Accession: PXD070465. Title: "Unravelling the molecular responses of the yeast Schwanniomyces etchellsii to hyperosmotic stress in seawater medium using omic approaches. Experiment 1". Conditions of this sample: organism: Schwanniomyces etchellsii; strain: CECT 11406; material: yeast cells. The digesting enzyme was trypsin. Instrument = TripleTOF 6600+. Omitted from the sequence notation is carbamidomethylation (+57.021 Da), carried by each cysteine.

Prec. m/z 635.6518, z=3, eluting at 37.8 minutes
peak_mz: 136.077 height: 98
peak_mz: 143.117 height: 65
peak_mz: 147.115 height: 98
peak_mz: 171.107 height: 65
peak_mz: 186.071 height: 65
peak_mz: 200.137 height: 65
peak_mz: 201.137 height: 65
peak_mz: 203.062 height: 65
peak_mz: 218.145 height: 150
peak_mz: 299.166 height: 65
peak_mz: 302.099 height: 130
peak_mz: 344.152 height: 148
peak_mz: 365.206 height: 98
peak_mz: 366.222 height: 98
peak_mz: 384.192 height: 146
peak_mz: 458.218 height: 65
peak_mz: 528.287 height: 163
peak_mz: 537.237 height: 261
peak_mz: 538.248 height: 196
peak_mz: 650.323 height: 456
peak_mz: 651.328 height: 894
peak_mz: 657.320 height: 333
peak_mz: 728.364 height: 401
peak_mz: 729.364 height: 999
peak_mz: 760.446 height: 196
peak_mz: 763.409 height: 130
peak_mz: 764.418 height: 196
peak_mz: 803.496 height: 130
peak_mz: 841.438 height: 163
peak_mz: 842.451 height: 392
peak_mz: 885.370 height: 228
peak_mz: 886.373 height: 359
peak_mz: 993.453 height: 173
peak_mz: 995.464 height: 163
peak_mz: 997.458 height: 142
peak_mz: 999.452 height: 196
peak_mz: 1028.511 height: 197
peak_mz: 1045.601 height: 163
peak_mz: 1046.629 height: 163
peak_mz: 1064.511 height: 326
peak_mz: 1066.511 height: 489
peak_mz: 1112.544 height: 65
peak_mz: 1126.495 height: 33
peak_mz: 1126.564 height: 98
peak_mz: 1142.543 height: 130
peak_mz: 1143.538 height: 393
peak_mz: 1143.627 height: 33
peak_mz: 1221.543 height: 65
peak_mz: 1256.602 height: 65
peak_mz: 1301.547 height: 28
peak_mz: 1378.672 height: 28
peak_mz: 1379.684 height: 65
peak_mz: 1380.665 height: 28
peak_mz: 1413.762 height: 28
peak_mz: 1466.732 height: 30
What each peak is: 136.077 is immonium Y; 147.115 is y1; 200.137 is y2-H2O; 302.099 is internal DDA; 528.287 is y4; 537.237 is b6; 650.323 is b7; 657.320 is y5; 728.364 is y6; 763.409 is b8; 841.438 is y7; 993.453 is b10; 1064.511 is b11; 1142.543 is y10; 1466.732 is y13-NH3
Match: HGLGGDLLDDALAEYFAK (confidence 99%)
Modified residues: none | Chemical formula: C86H129N21O28 | Mass error: +1.0 ppm | Matched intensity: 29% | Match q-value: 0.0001 | Order not shown by the fragments: H1-D6, Y15-A17